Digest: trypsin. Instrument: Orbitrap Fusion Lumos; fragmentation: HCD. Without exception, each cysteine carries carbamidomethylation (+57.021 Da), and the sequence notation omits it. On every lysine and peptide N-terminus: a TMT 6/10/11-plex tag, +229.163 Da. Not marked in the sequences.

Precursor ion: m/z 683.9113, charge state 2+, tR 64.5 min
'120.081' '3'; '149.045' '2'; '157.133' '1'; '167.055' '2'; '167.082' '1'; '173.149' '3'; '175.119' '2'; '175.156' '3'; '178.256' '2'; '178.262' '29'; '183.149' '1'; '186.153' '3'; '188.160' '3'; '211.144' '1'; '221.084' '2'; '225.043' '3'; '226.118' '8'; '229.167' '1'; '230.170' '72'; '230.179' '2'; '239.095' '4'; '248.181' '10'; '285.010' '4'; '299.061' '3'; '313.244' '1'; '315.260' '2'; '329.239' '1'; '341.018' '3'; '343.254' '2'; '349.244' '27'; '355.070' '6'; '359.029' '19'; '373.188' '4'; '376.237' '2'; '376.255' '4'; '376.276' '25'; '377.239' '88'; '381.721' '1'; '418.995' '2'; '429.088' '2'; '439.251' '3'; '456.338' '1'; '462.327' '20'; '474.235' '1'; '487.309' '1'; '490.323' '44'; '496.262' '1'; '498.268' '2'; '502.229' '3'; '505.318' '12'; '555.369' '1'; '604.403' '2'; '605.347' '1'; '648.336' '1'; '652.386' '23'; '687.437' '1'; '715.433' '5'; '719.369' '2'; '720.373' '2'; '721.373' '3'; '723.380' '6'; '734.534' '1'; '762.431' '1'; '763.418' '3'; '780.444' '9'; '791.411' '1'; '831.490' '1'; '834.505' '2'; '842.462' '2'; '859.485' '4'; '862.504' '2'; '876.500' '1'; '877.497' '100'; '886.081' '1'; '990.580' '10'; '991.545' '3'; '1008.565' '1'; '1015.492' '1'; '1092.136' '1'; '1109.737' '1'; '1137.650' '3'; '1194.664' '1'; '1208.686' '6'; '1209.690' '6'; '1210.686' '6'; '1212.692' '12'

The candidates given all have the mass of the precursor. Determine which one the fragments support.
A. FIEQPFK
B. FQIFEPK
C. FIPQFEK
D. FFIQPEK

Which one? C, FIPQFEK.

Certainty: 99%
Fragment matches: 120.081 -> immonium F, 183.149 -> internal IP-CO, 211.144 -> internal IP, 226.118 -> internal PQ, 230.170 -> whole tag, 349.244 -> a1, 373.188 -> internal PQF, 376.276 -> y1, 377.239 -> b1, 381.721 -> y4-H2O++, 439.251 -> y5++, 462.327 -> a2, 487.309 -> y2-H2O, 490.323 -> b2, 502.229 -> internal PQFE, 505.318 -> y2, 652.386 -> y3, 687.437 -> a4, 715.433 -> b4, 762.431 -> y4-H2O, 763.418 -> y4-NH3, 780.444 -> y4, 834.505 -> a5, 859.485 -> y5-H2O, 862.504 -> b5, 877.497 -> y5, 990.580 -> y6, 991.545 -> b6